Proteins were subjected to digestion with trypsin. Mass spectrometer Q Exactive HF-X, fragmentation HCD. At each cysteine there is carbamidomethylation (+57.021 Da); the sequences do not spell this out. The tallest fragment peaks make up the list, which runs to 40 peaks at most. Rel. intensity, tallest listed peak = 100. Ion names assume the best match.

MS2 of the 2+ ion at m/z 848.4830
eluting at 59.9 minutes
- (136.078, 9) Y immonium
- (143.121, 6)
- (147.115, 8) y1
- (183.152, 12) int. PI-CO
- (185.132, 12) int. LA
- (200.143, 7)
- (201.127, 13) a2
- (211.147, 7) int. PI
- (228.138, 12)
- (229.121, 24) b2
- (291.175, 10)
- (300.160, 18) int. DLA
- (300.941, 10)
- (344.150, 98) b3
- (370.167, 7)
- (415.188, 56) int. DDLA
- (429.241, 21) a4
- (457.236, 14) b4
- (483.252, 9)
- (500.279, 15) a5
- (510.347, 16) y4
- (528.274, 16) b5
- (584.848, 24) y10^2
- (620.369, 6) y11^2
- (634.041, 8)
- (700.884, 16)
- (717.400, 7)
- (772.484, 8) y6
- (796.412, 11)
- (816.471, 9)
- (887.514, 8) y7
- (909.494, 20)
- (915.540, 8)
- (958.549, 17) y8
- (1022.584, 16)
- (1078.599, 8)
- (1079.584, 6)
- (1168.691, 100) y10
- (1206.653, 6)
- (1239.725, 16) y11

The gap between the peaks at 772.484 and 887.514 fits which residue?
The gap comes to 115.030. The residue that fits is aspartate (D), residue mass 115.027.

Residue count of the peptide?
15 residues long.

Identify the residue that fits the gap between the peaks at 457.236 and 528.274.
Peak-to-peak difference 71.038; matches alanine (A), residue mass 71.037.

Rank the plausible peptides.
LDDLAPIADYVHLIK
Confidence in the match: very strong, 99%

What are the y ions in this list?
y1, y4, y6, y7, y8, y10 and y11.

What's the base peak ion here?
The peak at m/z 1168.691 is assigned to y10, which represents the last 10 residues (PIADYVHLIK), charge 1+.

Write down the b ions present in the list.
b2, b3, b4 and b5.